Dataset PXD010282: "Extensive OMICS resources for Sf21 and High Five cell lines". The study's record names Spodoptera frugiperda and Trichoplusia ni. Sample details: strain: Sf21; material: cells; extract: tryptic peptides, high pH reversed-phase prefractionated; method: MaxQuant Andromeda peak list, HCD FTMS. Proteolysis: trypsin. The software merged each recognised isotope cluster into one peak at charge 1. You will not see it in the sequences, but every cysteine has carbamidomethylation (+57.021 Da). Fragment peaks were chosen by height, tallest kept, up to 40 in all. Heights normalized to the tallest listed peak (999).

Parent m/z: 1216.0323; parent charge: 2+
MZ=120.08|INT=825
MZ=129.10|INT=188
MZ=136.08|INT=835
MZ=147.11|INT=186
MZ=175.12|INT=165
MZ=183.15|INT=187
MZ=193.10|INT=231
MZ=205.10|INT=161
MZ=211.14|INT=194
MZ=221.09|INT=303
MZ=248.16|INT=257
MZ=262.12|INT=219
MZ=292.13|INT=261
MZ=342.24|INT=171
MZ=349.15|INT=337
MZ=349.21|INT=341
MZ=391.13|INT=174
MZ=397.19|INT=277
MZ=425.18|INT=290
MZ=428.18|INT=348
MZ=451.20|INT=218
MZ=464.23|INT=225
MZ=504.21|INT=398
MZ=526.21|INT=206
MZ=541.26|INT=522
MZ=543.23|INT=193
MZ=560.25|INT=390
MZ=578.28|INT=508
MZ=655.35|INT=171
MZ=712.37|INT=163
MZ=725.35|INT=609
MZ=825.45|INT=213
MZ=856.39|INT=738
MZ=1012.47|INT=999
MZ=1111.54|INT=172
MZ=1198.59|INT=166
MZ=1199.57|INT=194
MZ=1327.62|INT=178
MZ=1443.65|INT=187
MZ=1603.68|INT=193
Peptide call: YGFGYQLCDESVGVMFNDTTK, probability 99%
PTMs: only the fixed ones | Calculated mass: 2430.0508 Da | Cleavages seen: 12 of 20 | Precursor neutral mass: 2430.050 Da
Fragment ions: y9 = 1012.47; immonium Y = 136.08; immonium F = 120.08; y7 = 856.39; y6 = 725.35; y5 = 578.28; y3 = 349.21; internal GYQ = 349.15; b2 = 221.09; b4 = 425.18; a4 = 397.19; internal YQ = 292.13; y2 = 248.16; a2 = 193.10; y4 = 464.23; internal FN = 262.12; y1-18 = 129.10; y1 = 147.11; y12 = 1327.62; y10 = 1111.54; internal GF = 205.10